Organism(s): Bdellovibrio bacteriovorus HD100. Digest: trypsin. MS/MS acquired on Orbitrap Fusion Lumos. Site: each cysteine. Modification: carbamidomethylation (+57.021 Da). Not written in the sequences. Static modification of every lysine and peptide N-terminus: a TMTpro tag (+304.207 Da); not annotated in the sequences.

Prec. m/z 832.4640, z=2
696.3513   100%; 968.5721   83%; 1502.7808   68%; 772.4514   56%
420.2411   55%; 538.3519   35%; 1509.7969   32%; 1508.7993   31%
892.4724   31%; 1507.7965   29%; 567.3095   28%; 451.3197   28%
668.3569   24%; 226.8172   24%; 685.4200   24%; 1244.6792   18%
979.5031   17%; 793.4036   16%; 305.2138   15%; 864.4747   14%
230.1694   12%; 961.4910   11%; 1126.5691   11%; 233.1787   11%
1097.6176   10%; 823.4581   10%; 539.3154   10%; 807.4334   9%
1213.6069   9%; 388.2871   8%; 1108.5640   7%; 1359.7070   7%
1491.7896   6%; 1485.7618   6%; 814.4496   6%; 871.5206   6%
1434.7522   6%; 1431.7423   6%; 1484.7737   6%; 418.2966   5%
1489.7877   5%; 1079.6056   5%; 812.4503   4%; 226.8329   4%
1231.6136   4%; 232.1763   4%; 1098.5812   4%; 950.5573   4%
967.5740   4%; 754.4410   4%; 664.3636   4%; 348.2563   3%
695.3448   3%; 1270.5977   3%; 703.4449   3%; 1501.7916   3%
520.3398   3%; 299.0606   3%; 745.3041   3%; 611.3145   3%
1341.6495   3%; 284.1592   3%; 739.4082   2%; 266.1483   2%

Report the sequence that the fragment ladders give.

At charge 2+, a precursor m/z of 832.4640 gives a neutral mass of 1662.913 Da.

y ions read from the C-terminal end; the starting point is water plus a proton (19.018):
y1 451.3197: +432.3019 = K(+304.21)
y2 538.3519: +87.0322 = S
y3 685.4200: +147.0681 = F
y4 772.4514: +87.0314 = S
y5 871.5206: +99.0692 = V
y6 968.5721: +97.0515 = P
y7 1097.6176: +129.0455 = E
y8 1244.6792: +147.0616 = F
Gap between the last y ion and the whole peptide (MH+): 419.24 = D with the terminal +304.21

Take a proton (1.007) as the start and read the b series from the N-terminus:
b1 420.2411: +419.2338 = D with the terminal +304.21
b2 567.3095: +147.0684 = F
b3 696.3513: +129.0418 = E
b4 793.4036: +97.0523 = P
b5 892.4724: +99.0688 = V
b6 979.5031: +87.0307 = S
b7 1126.5691: +147.0660 = F
b8 1213.6069: +87.0378 = S
MH+ - H2O - last b ion: 432.30 = K(+304.21)

The matched peptide is DFEPVSFSK, calculated mass 1662.911 Da.

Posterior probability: 99%
Ions assigned:
451.3197 → y1+
538.3519 → y2+
685.4200 → y3+
772.4514 → y4+
871.5206 → y5+
968.5721 → y6+
1097.6176 → y7+
1244.6792 → y8+
420.2411 → b1+
567.3095 → b2+
696.3513 → b3+
793.4036 → b4+
892.4724 → b5+
979.5031 → b6+
1126.5691 → b7+
1213.6069 → b8+
520.3398 → y2-H2O+
754.4410 → y4-H2O+
950.5573 → y6-H2O+
1079.6056 → y7-H2O+
961.4910 → b6-H2O+
1108.5640 → b7-H2O+
539.3154 → a2+
668.3569 → a3+
864.4747 → a5+
1098.5812 → a7+
823.4581 → p-H2O++
266.1483 → int. PVS-H2O
284.1592 → int. PVS
305.2138 → whole tag